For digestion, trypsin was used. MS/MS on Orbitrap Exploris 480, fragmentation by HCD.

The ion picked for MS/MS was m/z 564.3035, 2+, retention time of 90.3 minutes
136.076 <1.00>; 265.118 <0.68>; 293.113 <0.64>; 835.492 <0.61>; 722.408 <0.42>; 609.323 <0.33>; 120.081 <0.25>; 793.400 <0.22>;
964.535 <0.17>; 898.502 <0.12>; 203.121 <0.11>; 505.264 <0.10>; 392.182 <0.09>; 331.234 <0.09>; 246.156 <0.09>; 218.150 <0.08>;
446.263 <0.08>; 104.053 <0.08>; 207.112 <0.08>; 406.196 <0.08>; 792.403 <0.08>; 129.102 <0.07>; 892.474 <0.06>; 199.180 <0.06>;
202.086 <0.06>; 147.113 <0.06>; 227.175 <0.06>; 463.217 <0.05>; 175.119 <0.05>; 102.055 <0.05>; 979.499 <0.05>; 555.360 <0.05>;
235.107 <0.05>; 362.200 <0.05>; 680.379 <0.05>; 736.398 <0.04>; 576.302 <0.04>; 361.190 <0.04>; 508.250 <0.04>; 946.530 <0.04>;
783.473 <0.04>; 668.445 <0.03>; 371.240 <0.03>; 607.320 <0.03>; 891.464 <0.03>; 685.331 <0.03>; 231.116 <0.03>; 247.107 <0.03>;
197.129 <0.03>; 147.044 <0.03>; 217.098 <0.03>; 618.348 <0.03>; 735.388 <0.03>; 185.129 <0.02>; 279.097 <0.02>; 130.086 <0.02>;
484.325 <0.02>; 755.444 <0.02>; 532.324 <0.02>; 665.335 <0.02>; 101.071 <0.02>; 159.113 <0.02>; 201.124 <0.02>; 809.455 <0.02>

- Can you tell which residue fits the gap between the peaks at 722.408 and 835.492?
  Spacing 113.084 -> leucine or isoleucine (L/I), residue mass 113.084.

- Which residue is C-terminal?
  K, lysine.

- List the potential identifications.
  * YEIIYDLAK (very high)

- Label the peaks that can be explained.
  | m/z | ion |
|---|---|
| 102.055 | immonium E |
| 129.102 | y1-H2O+ |
| 130.086 | y1-NH3+ |
| 136.076 | immonium Y |
| 147.113 | y1+ |
| 185.129 | internal LA |
| 199.180 | internal II-CO |
| 201.124 | y2-NH3+ |
| 218.150 | y2+ |
| 227.175 | internal II |
| 265.118 | a2+ |
| 279.097 | internal YD |
| 293.113 | b2+ |
| 331.234 | y3+ |
| 392.182 | internal IYD |
| 406.196 | b3+ |
| 446.263 | y4+ |
| 463.217 | internal YDLA |
| 505.264 | internal IIYD |
| 609.323 | y5+ |
| 722.408 | y6+ |
| 835.492 | y7+ |
| 946.530 | y8-H2O+ |
| 964.535 | y8+ |
Probably mixed in: FSVGQVFDAR, 2+, precursor 563.29. Ions: y1+ 175.119, b2+ 235.107, y2+ 246.156, y4+ 508.250, y5+ 607.320, y7+ 792.403, y8+ 891.464